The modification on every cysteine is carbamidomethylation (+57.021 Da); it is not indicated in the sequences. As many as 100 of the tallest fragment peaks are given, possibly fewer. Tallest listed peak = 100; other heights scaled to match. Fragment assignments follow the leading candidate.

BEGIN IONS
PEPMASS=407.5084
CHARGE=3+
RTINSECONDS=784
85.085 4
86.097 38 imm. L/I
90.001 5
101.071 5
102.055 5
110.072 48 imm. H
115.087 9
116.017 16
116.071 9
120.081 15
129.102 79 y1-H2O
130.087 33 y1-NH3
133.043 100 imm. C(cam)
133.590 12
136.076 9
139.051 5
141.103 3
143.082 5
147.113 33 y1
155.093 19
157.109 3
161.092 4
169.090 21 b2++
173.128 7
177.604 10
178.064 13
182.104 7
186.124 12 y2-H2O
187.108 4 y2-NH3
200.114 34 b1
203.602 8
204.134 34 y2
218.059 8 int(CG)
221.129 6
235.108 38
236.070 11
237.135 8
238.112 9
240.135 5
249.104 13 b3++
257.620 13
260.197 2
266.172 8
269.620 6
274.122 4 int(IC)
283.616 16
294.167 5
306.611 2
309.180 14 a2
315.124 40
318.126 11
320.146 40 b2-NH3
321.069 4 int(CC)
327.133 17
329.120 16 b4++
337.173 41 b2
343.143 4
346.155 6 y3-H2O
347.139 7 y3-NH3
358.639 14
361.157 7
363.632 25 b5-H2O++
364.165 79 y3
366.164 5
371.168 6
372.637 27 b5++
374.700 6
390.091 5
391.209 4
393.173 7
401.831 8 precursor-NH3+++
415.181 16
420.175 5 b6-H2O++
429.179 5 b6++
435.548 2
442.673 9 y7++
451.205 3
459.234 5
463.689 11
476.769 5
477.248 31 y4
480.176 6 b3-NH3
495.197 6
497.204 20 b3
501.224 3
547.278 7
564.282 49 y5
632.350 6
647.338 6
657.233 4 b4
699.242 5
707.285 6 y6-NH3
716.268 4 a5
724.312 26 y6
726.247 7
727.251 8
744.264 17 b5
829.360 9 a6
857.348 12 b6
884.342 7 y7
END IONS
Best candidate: [Carbamyl]-RHCCSICGK (prob. 99%)
Molecular formula: C45H77N19O15S3 | Monoisotopic mass: 1219.5009 Da | Mass error: +2.0 ppm | Matched intensity: 64% | Backbone bonds with an ion: 8 of 8 | Source protein: Zinc finger protein 646 (ZNF646, O15015) | Location: 1731-1739 | Species: Homo sapiens

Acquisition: The specimen is from Homo sapiens. Conditions of this sample: strain: U2OS; treatment: hydroxyurea; time: 2 h; extract: His10-SUMO-2 conjugate purification (denaturing). Enzyme used for proteolysis: trypsin. Tandem mass spectra were obtained by HCD.